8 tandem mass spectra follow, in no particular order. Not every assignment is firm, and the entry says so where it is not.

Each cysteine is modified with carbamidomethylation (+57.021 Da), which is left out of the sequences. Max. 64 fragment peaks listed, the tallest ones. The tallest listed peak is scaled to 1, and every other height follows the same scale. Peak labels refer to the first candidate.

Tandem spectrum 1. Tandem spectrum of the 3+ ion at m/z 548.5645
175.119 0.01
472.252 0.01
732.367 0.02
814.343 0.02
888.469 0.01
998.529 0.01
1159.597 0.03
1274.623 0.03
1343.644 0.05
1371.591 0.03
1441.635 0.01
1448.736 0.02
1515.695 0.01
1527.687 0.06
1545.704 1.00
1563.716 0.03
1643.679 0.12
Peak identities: 175.119 [y1 +R], 472.252 [y4 +PAE], 732.367 [y6 +PY], 888.469 [y7 +R], 1159.597 [y9 +RD], 1274.623 [y10 +D], 1441.635 [y11 +S[Phospho]], 1343.644 [y11-H3PO4], 814.343 [b7-H3PO4], 1371.591 [b12-H3PO4], 1643.679 [precursor]
Best candidate: SDS[Phospho]DRDRPYPAER (50%) / S[Phospho]DSDRDRPYPAER (50%)
The peaks do not settle the modification site.
Measured neutral mass: 1642.672 Da

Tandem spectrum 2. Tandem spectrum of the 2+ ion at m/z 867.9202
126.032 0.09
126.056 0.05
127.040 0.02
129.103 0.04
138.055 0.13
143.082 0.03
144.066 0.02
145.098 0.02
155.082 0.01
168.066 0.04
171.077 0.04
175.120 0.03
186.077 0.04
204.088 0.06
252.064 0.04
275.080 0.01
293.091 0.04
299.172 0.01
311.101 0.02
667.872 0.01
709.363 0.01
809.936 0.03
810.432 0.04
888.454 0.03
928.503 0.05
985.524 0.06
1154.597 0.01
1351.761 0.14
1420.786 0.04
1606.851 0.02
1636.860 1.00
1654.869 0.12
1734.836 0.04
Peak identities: 175.120 [y1 +R], 928.503 [y10], 985.524 [y11 +G], 1351.761 [y14 +PLR], 667.872 [y14-NH3++], 1420.786 [y15-H3PO4], 709.363 [b7-H3PO4], 1154.597 [b12-H3PO4], 1734.836 [precursor]
Best candidate: SES[Phospho]PLRGPPPPGPPGGR (70%) / S[Phospho]ESPLRGPPPPGPPGGR (20%)
The peaks do not settle the modification site.
Measured neutral mass: 1733.826 Da

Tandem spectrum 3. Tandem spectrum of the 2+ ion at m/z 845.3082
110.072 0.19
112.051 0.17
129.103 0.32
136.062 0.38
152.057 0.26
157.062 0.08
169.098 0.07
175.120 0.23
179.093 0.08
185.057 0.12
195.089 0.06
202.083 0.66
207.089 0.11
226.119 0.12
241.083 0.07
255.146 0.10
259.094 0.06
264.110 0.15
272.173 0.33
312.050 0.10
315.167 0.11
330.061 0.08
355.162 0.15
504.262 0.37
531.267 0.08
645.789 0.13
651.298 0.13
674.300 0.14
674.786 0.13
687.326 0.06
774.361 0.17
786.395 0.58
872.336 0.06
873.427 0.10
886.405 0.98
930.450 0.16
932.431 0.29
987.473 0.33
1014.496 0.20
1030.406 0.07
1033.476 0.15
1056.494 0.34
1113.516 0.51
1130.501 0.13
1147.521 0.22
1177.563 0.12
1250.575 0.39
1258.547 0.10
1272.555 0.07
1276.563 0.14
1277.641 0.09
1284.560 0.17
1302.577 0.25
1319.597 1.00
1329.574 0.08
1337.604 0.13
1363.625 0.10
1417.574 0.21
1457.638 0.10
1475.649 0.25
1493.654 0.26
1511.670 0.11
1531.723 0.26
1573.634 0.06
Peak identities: 175.120 [y1 +R], 272.173 [y2 +P], 786.395 [y7], 873.427 [y8 +S], 930.450 [y9 +G], 987.473 [y10 +G], 674.786 [y13++ +HGS[Phospho]], 255.146 [y2-NH3], 1056.494 [y11-H3PO4], 1113.516 [y12-H3PO4], 1250.575 [y13-H3PO4], 1337.604 [y14-H3PO4], 1417.574 [y14-H2O], 157.062 [b2-H3PO4], 202.083 [int. GGS], 110.072 [immonium H]
Best candidate: S[Phospho]SSHGS[Phospho]GGSPSCGIPR (65%) / SSS[Phospho]HGS[Phospho]GGSPSCGIPR (20%) / SS[Phospho]SHGS[Phospho]GGSPSCGIPR (10%)
The peaks do not settle the modification site.
Measured neutral mass: 1688.602 Da

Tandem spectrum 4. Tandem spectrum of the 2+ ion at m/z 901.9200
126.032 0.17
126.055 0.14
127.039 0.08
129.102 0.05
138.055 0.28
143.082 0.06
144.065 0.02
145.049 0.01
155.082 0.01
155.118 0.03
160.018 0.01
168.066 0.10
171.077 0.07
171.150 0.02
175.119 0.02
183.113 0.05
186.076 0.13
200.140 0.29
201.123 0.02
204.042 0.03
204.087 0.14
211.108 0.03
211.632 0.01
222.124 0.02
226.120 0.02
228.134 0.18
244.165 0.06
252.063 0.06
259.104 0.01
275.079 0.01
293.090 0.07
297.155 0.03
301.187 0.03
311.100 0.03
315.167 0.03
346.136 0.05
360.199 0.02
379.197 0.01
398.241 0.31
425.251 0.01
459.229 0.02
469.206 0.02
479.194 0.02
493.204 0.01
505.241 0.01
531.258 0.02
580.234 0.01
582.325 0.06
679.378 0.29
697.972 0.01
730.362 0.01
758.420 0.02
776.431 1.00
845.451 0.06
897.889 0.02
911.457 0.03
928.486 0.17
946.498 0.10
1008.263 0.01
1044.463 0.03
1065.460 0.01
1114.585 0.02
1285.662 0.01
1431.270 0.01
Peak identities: 244.165 [y2 +PK], 301.187 [y3 +G], 398.241 [y4 +P], 582.325 [y6 +PS], 679.378 [y7 +P], 776.431 [y8 +P], 228.134 [b2 +NL], 315.167 [b3 +S], 129.102 [y1-H2O], 758.420 [y8-H2O], 845.451 [y9-H3PO4], 946.498 [y10-H3PO4], 211.108 [b2-NH3], 297.155 [b3-H2O], 200.140 [a2], 155.082 [int. PG], 183.113 [int. LS-H2O], 201.123 [int. LS], 259.104 [int. SGN], 346.136 [int. SSGN], 379.197 [int. PPPS]
Best candidate: NLSSGNSVTS[Phospho]PPPSPGPK (95%)
Cleavages seen: 8 of 17 | From protein: GYF domain-containing protein (A0A913YUP2) | Measured neutral mass: 1801.825 Da

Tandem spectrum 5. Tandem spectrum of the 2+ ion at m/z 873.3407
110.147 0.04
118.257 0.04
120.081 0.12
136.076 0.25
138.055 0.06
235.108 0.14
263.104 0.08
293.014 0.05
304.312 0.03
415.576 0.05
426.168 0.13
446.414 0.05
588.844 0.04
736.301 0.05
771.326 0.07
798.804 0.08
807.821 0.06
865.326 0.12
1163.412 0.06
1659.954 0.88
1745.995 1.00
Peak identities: none
Best candidate: no reliable match
Measured neutral mass: 1744.667 Da

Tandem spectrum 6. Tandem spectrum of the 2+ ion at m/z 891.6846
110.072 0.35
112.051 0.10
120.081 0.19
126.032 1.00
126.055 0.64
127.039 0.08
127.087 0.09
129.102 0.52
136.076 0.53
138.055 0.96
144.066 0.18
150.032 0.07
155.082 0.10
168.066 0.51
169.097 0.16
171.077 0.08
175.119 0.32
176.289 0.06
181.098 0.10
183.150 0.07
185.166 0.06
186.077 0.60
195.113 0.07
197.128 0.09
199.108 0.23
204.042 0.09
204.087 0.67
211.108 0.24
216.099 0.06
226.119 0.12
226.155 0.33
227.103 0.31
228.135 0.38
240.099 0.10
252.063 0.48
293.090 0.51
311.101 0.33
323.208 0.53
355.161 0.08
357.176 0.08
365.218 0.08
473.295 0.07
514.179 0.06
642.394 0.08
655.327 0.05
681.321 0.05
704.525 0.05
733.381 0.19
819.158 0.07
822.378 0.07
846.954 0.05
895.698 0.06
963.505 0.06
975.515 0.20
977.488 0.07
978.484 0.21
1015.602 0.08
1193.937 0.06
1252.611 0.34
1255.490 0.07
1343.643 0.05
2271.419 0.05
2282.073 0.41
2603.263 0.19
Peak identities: none
Best candidate: unassigned
Measured neutral mass: 1781.355 Da

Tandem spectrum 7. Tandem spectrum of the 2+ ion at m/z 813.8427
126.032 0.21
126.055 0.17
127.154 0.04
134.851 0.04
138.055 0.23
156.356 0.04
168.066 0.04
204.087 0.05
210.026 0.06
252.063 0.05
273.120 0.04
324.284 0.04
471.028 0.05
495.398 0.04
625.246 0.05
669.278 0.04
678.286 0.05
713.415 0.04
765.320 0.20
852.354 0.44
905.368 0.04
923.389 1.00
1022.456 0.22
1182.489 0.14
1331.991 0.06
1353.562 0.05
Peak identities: 678.286 [y7], 765.320 [y8 +S], 852.354 [y9 +S], 923.389 [y10 +A], 1022.456 [y11 +V], 1182.489 [y12 +C], 1353.562 [y14 +GN], 273.120 [int. TGN]
Best candidate: ATTGNCVASSGGDNGMK (90%)
Cleavages seen: 7 of 16 | From protein: Uncharacterized protein (A0A913YGA2) | Measured neutral mass: 1625.671 Da

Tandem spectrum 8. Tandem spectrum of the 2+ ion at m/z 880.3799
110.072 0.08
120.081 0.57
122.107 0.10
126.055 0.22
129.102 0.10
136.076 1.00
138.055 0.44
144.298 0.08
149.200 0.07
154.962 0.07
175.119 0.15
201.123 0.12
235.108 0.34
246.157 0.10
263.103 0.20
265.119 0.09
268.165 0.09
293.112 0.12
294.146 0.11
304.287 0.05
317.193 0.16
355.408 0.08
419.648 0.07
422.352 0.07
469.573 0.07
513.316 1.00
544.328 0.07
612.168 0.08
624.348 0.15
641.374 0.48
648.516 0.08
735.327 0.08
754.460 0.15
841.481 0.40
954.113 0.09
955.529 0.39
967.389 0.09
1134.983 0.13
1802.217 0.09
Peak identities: none
Best candidate: unidentified
Measured neutral mass: 1758.745 Da

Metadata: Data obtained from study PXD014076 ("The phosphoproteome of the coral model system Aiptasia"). organism=Exaiptasia diaphana. Urea lysis, FASP trypsin/Lys-C digestion, high pH reversed-phase fractionation, TiO2 phosphopeptide enrichment, nanoLC on C18 with Q Exactive HF (DDA) or Orbitrap Fusion Lumos (DIA). Digestion enzyme: trypsin. Fragments with a clear isotope pattern were recalculated as singly charged ions.